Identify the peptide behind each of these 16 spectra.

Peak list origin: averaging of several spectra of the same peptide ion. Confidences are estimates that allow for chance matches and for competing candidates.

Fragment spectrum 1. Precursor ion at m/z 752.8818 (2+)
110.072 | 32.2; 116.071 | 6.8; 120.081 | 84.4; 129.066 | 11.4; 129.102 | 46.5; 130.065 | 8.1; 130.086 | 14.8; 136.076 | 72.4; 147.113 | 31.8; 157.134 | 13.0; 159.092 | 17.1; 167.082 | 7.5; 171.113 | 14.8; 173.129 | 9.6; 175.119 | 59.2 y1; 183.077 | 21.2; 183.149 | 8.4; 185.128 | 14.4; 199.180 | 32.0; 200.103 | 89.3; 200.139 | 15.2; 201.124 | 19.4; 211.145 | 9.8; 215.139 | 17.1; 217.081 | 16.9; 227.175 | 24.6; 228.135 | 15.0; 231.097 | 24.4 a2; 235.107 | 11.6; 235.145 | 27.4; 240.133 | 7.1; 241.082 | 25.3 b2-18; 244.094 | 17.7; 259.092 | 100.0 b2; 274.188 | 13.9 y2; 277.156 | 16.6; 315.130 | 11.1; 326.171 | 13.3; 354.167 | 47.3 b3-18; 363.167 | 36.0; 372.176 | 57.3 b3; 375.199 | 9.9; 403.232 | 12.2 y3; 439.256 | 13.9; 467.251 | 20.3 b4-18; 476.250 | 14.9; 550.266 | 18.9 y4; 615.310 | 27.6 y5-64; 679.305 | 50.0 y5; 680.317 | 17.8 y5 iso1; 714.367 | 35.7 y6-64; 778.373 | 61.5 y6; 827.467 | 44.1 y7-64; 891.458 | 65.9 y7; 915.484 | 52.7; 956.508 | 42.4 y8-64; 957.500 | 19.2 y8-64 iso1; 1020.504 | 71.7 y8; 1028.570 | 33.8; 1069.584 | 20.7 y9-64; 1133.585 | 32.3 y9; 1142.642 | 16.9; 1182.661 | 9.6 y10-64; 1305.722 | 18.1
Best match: EELLELVEM[+15.9949]EVR (almost certain, 99%)

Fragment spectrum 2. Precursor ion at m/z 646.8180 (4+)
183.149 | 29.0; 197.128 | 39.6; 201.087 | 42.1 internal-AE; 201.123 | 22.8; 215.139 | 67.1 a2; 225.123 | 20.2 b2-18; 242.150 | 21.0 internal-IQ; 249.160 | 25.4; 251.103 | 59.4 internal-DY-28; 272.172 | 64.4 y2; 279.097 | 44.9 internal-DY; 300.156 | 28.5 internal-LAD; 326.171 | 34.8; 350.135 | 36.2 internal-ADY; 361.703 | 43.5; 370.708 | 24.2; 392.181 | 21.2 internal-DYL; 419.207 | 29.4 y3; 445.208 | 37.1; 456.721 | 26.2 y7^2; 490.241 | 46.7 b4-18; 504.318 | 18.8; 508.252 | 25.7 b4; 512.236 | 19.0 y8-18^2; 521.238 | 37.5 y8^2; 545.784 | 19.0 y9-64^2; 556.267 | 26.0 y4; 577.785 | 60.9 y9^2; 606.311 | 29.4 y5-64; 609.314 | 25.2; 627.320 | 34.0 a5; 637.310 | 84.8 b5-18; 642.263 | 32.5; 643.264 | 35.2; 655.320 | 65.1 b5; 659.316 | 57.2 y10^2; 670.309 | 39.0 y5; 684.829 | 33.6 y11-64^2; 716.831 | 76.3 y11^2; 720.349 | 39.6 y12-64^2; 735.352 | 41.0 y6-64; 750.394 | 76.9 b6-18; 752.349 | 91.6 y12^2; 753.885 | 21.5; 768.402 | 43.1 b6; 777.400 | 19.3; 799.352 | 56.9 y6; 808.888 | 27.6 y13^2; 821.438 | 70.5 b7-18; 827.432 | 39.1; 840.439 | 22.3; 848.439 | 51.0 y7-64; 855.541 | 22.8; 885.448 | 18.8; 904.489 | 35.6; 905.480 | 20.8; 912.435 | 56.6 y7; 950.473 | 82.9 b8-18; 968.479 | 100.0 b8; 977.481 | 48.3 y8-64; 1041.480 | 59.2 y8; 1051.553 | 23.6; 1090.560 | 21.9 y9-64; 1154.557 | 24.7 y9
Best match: EIQHFIAELADYLELENHM[+15.9949]PR (almost certain, 99%)

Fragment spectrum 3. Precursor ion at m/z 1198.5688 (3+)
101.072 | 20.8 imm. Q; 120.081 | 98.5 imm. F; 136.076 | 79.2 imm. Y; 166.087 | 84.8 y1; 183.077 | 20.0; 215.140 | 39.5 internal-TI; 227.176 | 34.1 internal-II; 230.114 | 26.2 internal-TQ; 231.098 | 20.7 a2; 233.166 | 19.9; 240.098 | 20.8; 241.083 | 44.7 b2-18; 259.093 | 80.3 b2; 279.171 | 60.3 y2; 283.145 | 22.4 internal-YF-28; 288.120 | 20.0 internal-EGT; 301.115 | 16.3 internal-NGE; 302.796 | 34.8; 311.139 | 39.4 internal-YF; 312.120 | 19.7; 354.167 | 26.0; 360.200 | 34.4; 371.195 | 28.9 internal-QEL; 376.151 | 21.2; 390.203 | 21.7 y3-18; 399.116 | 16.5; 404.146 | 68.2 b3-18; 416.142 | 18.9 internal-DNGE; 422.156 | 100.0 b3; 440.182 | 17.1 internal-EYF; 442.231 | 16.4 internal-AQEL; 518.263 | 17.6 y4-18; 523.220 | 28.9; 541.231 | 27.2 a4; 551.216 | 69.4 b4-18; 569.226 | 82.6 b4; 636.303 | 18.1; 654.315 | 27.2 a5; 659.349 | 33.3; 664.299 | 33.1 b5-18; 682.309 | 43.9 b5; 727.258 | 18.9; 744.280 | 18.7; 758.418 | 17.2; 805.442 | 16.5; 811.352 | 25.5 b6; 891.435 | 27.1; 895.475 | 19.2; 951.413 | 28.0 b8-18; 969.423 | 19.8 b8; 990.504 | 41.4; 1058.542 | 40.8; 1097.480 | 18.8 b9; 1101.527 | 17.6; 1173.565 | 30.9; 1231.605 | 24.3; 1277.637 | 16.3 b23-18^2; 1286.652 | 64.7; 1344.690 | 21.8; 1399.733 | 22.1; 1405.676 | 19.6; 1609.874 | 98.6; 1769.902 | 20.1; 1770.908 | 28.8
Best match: EEYFIEGTQPTQQAVHEVGTTIIDNGEAQELF (highly likely, 90%)

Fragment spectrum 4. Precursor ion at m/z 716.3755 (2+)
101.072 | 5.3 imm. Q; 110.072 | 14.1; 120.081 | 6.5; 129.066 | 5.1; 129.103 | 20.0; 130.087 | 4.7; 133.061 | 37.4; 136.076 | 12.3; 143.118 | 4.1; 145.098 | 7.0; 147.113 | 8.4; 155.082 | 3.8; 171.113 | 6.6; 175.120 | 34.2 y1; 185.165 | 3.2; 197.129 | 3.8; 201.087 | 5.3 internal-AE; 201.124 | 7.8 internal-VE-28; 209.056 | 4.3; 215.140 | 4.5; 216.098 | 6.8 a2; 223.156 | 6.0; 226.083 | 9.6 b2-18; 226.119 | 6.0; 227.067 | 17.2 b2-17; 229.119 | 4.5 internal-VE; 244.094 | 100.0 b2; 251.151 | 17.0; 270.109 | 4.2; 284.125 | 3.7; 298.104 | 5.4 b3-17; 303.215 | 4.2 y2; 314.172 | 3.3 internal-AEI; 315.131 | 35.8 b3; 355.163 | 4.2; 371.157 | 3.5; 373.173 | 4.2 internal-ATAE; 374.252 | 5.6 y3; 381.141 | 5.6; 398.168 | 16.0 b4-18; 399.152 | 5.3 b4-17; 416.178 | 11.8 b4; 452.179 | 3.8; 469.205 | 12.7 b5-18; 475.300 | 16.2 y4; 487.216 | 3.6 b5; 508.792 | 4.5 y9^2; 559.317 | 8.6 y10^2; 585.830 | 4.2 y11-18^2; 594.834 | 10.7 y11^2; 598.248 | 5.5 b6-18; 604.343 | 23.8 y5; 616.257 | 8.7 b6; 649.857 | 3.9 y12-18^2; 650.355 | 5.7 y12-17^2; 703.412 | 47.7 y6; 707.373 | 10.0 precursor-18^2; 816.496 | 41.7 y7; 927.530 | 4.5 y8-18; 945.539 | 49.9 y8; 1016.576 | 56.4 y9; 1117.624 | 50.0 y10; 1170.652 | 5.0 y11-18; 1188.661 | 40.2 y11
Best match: DQATAEIVETAKR (almost certain, 99%)

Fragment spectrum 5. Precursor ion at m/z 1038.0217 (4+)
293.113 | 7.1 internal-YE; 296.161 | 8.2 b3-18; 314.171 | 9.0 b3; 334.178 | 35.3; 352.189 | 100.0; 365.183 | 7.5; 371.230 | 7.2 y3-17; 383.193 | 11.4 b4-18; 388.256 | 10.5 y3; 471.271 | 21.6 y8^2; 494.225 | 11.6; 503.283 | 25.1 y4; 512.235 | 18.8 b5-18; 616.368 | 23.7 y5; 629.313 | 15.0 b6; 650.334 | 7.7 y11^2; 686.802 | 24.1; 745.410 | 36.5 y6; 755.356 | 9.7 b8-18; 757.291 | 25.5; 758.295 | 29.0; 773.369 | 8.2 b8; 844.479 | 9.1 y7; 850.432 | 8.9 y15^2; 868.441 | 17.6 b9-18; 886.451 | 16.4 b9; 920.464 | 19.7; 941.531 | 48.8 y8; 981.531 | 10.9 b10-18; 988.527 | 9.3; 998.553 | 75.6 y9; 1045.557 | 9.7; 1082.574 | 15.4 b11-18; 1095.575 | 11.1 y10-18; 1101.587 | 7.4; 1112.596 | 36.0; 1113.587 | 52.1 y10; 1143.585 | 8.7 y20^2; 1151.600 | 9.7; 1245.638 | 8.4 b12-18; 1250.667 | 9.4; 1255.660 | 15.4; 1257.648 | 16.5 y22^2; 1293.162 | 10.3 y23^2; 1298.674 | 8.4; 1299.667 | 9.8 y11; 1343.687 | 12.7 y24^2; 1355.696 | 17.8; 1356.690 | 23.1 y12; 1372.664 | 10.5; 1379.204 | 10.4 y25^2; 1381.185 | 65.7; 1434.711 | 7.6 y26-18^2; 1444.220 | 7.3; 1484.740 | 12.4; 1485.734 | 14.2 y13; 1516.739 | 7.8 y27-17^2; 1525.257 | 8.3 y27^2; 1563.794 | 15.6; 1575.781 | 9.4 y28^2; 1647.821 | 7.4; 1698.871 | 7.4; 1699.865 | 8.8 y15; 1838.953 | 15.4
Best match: ELASEVGSLLTYEATADLETEKVTIEGWN[+0.9840]GPVEIDQIK (almost certain, 99%)

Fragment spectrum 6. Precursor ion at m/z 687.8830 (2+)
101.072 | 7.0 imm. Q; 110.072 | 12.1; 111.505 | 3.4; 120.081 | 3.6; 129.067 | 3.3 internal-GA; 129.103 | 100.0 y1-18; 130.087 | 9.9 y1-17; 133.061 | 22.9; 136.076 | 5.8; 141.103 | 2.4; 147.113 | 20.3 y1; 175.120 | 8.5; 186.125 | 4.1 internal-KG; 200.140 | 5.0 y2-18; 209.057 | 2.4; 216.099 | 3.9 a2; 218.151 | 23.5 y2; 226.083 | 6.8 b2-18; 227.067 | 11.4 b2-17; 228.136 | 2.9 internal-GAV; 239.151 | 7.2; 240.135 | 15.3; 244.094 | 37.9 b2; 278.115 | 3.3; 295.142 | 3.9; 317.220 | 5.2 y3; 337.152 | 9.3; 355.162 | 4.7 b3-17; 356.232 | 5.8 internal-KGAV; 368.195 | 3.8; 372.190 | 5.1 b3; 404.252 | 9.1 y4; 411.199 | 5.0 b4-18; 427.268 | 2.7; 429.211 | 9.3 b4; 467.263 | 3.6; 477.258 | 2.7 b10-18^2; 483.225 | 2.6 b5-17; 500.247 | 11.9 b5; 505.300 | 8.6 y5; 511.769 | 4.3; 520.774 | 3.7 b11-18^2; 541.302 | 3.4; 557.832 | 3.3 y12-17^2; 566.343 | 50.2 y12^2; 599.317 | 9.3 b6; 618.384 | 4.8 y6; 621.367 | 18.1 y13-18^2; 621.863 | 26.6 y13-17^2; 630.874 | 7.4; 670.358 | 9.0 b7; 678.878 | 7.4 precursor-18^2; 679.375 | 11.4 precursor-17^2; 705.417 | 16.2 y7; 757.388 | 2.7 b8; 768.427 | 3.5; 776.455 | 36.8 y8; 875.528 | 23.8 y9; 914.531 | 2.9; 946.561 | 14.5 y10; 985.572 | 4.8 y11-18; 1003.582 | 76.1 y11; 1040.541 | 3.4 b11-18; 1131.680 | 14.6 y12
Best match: DQKGAVASLTSVAK (almost certain, 99%)

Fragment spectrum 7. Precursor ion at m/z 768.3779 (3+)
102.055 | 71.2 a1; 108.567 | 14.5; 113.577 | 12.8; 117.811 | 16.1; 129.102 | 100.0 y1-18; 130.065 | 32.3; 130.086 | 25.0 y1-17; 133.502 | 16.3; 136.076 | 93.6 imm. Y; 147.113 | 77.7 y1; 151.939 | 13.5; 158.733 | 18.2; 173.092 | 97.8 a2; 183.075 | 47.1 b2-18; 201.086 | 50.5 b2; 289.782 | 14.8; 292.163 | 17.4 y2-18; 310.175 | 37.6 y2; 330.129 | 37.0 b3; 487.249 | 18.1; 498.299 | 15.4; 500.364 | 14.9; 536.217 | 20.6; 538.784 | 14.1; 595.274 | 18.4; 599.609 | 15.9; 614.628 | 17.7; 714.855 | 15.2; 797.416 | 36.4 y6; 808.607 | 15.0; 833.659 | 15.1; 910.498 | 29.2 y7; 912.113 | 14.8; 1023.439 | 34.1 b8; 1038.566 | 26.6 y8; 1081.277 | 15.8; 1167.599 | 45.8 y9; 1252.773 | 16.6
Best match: EAEYKDWTIEQITRETYK (almost certain, 99%)

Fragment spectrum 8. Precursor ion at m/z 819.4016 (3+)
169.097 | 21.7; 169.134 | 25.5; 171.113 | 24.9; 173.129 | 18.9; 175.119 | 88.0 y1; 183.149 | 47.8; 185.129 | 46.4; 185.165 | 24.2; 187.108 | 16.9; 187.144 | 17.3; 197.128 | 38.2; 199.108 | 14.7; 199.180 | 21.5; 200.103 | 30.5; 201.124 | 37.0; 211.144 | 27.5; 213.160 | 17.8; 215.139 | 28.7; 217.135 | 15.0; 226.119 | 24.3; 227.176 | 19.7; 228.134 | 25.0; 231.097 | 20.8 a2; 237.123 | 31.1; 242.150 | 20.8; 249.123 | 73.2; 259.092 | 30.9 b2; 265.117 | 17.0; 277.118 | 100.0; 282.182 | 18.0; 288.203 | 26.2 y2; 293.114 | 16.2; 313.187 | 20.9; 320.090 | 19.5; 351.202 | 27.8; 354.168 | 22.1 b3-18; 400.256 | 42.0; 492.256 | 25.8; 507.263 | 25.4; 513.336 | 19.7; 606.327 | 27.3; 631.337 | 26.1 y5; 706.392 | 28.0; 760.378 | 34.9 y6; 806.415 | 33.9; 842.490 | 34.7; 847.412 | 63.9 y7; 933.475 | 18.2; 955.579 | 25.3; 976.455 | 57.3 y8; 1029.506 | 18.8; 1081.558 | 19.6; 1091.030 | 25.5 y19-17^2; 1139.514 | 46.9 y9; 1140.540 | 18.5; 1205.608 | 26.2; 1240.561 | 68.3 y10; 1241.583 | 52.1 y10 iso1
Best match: EEIFGPVMSILTYESEDEVIR (highly likely, 90%)

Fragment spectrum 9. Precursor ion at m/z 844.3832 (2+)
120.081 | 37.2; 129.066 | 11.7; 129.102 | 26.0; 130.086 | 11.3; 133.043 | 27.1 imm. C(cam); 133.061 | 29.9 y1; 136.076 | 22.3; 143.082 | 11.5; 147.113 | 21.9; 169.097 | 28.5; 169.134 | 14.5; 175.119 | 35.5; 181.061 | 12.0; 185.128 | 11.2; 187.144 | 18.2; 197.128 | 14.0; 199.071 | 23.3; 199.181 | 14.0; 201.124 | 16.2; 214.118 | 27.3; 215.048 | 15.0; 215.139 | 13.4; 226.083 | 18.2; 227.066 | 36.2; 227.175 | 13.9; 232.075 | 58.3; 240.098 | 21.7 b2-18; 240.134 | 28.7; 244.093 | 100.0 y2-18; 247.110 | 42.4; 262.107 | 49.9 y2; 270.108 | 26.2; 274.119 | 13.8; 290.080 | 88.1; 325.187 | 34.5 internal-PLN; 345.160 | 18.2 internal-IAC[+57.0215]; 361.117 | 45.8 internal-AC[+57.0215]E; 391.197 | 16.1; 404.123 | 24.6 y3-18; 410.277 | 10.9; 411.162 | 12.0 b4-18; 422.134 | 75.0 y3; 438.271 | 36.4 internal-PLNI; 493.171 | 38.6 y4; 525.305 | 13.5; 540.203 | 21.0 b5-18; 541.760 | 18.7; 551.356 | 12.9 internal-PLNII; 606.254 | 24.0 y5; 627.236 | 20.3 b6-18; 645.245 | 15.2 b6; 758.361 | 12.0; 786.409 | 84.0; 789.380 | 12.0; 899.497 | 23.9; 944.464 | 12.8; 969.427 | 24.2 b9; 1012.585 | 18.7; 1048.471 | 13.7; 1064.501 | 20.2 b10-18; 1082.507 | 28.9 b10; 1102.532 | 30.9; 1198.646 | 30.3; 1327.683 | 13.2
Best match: EQGNESPLNIIAC[+57.0215]EN (almost certain, 99%)

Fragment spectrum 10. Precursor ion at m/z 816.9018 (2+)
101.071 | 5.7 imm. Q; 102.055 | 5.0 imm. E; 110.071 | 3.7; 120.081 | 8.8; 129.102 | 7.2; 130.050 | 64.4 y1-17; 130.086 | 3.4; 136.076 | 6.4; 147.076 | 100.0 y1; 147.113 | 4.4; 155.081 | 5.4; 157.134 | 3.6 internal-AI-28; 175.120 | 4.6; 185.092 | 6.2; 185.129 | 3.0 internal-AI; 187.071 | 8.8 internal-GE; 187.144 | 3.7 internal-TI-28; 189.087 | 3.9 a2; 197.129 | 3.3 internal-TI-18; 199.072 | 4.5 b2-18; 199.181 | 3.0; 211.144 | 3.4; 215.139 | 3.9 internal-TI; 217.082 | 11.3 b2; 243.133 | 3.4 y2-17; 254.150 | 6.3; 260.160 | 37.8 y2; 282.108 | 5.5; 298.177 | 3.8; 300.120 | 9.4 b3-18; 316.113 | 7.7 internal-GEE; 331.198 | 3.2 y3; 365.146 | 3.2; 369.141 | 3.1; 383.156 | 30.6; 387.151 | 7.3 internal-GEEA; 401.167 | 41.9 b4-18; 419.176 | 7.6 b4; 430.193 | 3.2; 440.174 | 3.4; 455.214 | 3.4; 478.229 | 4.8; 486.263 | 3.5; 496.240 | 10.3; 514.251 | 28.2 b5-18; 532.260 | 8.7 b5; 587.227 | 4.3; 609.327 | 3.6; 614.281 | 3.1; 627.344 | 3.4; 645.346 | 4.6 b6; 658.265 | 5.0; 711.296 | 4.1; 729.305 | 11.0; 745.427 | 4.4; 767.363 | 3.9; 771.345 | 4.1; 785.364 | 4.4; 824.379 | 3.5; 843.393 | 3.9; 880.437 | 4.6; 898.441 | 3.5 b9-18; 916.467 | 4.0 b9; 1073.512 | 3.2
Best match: DTTTIIDGVGEEAAIQ (almost certain, 99%)

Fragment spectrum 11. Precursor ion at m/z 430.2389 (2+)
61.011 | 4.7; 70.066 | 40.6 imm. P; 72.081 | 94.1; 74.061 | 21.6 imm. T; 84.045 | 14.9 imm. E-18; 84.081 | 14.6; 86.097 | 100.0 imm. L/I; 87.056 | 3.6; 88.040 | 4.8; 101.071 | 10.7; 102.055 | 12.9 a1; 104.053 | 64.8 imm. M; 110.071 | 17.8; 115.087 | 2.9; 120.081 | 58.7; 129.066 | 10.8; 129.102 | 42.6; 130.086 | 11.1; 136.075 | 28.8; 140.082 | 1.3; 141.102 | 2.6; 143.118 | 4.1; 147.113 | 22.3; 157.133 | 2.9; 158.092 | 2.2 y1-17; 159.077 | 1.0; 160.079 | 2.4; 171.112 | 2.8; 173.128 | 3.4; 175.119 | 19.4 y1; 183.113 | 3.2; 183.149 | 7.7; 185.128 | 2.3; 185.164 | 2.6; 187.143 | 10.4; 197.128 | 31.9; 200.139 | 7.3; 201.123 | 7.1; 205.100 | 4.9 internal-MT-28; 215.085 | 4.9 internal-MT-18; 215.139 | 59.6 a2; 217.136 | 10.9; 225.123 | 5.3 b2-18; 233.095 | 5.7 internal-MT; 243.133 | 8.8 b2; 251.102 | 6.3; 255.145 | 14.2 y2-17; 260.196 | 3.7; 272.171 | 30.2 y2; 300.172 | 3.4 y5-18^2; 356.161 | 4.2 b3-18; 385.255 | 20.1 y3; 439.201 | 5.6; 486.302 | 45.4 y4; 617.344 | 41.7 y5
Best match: EIMTLPR (almost certain, 99%)

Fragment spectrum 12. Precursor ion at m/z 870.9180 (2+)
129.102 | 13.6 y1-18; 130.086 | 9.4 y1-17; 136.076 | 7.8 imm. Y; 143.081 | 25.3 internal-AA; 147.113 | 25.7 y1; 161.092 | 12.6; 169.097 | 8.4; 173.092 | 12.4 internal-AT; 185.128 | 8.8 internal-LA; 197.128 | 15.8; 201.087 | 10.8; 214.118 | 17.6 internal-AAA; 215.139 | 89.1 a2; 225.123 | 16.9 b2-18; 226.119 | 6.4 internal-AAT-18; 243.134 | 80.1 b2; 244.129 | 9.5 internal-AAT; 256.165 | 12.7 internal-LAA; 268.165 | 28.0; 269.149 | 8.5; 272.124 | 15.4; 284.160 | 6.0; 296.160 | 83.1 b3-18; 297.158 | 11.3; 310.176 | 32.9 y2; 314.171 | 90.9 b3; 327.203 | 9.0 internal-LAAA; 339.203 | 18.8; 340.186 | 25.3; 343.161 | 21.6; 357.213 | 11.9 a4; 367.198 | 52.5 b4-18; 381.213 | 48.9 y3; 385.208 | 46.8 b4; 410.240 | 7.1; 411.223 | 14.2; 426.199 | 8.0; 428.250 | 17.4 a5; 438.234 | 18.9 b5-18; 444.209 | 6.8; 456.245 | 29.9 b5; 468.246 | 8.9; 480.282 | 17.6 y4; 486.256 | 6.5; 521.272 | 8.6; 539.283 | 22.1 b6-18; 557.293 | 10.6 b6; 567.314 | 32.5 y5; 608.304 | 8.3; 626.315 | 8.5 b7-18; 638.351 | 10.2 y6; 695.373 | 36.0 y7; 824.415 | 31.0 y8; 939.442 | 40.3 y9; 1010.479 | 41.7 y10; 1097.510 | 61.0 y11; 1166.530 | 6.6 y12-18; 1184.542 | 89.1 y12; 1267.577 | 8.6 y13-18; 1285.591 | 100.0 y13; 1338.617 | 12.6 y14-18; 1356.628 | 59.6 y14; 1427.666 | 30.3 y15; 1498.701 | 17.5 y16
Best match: ELAAATSSADEGASVAYK (almost certain, 99%)

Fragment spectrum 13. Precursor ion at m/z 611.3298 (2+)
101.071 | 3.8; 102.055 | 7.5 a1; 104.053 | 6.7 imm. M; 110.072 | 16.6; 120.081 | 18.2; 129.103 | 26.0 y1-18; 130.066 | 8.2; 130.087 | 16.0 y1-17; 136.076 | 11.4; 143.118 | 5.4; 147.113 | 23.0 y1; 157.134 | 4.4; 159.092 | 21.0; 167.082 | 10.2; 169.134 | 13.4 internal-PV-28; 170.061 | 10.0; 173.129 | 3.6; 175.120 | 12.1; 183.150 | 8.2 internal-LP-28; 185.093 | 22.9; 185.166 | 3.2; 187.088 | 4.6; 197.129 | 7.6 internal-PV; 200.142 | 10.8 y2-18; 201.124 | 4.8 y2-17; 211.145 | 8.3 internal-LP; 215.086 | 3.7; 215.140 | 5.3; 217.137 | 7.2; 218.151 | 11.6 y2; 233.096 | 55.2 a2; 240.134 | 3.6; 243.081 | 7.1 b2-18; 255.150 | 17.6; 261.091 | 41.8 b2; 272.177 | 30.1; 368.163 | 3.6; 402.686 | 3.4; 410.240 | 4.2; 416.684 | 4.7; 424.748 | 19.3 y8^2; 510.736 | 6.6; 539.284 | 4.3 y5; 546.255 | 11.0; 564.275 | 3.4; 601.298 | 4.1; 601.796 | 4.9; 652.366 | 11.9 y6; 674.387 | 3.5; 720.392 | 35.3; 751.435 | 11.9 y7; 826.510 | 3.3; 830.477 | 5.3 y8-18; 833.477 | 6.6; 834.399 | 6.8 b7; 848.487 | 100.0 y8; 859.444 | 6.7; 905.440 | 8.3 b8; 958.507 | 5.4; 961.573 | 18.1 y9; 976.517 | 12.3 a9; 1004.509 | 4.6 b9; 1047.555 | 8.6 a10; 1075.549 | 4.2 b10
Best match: EMLPVLEAVAK + a sodium ion in place of a proton (+21.982 Da) (site open) (almost certain, 99%)

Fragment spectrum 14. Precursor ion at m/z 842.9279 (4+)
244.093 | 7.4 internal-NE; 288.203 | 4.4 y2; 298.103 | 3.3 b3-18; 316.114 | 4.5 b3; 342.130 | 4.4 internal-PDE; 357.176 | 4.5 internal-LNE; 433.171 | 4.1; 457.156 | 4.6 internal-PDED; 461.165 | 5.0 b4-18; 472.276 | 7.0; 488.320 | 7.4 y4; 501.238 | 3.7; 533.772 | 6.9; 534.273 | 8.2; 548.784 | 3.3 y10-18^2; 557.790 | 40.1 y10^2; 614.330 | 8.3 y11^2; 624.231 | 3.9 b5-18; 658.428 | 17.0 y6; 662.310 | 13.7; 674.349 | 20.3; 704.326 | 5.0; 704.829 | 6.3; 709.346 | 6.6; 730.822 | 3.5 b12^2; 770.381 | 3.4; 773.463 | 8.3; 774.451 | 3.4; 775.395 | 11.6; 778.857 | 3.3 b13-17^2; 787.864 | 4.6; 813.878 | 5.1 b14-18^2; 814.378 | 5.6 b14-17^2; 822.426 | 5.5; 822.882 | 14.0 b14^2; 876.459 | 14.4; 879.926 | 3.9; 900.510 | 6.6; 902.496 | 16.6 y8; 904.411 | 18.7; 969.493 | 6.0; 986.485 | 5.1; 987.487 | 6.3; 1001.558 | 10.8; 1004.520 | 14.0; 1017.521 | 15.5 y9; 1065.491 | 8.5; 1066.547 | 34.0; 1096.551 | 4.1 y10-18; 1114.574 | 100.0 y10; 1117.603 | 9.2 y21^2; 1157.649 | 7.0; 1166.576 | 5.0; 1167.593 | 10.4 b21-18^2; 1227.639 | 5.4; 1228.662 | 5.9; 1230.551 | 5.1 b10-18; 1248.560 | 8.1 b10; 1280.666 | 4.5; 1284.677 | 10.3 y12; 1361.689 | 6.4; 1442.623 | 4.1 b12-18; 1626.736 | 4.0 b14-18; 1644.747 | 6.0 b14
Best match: EADYYLNEHIPDIAIVDLGLPDEDGLSLIR (almost certain, 99%)

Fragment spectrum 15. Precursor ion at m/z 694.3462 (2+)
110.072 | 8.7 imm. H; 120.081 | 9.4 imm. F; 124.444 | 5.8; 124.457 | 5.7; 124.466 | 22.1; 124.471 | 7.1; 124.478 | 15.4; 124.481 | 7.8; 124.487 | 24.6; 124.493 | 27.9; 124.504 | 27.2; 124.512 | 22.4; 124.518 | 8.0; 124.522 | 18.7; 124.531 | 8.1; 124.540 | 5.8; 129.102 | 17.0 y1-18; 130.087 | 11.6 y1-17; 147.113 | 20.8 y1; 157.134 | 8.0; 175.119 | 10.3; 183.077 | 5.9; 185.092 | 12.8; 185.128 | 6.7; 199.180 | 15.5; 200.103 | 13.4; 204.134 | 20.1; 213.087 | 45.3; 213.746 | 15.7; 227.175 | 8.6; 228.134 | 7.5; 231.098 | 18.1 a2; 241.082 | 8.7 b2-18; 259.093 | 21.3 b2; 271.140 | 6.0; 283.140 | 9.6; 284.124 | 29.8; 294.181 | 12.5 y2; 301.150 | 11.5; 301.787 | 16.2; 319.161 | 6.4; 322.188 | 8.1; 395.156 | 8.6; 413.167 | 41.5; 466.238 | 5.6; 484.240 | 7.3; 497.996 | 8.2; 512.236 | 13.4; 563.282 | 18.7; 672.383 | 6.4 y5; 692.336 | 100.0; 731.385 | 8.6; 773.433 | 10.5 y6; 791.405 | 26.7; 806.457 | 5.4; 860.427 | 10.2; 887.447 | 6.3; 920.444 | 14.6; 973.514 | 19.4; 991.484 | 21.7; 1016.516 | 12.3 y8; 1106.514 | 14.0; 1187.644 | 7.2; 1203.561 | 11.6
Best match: EELNETHQLFK (highly likely, 90%)

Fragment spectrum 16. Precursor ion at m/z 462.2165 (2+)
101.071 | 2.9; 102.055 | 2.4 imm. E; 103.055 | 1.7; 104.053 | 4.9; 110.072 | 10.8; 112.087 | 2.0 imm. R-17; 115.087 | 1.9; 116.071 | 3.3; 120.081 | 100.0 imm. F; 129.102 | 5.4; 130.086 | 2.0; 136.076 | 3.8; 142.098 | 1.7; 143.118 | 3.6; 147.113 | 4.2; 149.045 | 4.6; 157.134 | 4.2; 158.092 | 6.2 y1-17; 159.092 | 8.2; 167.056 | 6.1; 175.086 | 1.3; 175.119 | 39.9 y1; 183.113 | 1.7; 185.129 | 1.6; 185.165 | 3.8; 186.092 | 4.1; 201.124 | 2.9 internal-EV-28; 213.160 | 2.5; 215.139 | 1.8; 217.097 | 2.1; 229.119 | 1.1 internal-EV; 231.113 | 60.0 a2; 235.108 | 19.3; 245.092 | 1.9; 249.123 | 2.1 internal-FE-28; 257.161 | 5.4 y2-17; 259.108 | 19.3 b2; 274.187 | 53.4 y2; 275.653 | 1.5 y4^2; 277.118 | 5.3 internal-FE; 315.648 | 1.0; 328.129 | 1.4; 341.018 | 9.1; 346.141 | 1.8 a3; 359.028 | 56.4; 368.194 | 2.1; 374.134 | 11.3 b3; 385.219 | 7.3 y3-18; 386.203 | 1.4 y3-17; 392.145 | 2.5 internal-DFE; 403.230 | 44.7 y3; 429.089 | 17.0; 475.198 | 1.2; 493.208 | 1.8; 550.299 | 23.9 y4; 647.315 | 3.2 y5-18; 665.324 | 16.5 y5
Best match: E[-18.0106]FDFEVR (almost certain, 99%)

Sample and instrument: Material from Escherichia coli was analysed. The data were collected using HCD fragmentation.